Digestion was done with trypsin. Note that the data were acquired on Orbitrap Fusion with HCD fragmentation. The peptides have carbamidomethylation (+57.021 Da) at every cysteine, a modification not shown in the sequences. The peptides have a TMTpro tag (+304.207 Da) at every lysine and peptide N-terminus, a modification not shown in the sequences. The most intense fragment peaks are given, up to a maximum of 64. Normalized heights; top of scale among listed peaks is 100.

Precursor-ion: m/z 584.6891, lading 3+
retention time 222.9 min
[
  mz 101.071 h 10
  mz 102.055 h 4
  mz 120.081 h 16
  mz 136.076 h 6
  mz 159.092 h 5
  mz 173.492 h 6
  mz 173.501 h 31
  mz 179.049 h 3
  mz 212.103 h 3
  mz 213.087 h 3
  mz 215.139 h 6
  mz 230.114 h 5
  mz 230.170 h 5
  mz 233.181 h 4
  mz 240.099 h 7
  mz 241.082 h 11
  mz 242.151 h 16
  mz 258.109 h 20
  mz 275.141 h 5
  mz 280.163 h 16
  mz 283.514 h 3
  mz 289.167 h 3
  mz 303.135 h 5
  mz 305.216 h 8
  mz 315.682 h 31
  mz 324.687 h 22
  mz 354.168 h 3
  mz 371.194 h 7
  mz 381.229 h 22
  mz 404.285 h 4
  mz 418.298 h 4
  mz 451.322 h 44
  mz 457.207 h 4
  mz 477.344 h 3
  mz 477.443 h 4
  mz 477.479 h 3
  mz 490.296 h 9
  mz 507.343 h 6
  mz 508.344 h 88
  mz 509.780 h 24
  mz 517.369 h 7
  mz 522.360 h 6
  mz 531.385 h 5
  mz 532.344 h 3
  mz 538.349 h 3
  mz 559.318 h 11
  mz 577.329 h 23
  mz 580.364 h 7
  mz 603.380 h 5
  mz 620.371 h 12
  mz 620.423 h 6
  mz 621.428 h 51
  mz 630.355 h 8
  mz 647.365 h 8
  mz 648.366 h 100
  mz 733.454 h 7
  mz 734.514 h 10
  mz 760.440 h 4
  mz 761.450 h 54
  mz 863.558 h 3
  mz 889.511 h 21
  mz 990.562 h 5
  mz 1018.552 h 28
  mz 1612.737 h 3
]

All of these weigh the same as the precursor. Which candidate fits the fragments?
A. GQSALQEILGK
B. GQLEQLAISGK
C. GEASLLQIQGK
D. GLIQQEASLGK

Selected: A, GQSALQEILGK.

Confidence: 99%
Fragment annotation: Imm-Q (101.071) | Imm-E (102.055) | int QE-CO (230.114) | int QE-H2O (240.099) | int LQ (242.151) | int QE (258.109) | tag ion (305.216) | int LQE (371.194) | y1 (451.322) | b2 (490.296) | y2 (508.344) | b3-H2O (559.318) | b3 (577.329) | a4 (620.371) | y3 (621.428) | b4-H2O (630.355) | b4 (648.366) | a5 (733.454) | y4 (734.514) | b5 (761.450) | y5 (863.558) | b6 (889.511) | a7 (990.562) | b7 (1018.552)